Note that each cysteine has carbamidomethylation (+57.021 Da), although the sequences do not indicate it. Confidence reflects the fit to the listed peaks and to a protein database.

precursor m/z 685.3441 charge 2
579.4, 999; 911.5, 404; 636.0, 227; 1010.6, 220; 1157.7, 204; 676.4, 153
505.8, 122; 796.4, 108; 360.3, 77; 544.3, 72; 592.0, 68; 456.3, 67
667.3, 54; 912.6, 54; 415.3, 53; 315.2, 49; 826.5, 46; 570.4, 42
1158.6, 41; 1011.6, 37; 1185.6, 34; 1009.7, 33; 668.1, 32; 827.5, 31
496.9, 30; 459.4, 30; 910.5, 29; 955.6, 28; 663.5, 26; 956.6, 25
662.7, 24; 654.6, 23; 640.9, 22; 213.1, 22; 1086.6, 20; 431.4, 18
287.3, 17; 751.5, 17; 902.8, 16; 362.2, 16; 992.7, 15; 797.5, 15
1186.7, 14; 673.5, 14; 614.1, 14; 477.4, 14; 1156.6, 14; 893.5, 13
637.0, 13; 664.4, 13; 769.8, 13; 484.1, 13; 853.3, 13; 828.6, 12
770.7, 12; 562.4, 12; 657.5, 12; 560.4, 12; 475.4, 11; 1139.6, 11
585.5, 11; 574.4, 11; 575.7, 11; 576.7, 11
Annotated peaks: y3 415.3; y4 544.3; y6 796.4; y7 911.5; y7²⁺ 456.3; y8 1010.6; y8²⁺ 505.8; y9 1157.7; y9²⁺ 579.4; y10²⁺ 636.0; b2 213.1; b3 360.3; b4 459.4; b5 574.4; b7 826.5; b8 955.6; b9 1086.6; b10 1185.6; y5-H2O 663.5; y8-H2O²⁺ 496.9; y9-H2O²⁺ 570.4; p-H2O²⁺ 676.4; y6 13C 797.5; b7 13C 827.5; y7 13C 912.6; y8 13C 1011.6; y9 13C 1158.6; b10 13C 1186.7
Matches: {"VLFVDDHEMVR[Label:13C(6)15N(4)]": 0.99}
Calculated mass: 1368.6735 Da
Mass error: +0.1 ppm
Share of listed intensity explained: 82%
Species: Staphylococcus aureus
Neutral mass: 1368.674 Da
Order not shown by the fragments: D6-H7

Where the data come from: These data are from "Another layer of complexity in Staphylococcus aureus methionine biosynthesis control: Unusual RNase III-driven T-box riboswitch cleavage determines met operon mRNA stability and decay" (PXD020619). Taxon: Staphylococcus aureus subsp. aureus str. Newman. The digestion used trypsin. Fragmentation was carried out by CID. Fragment tolerance: 0.5 m/z.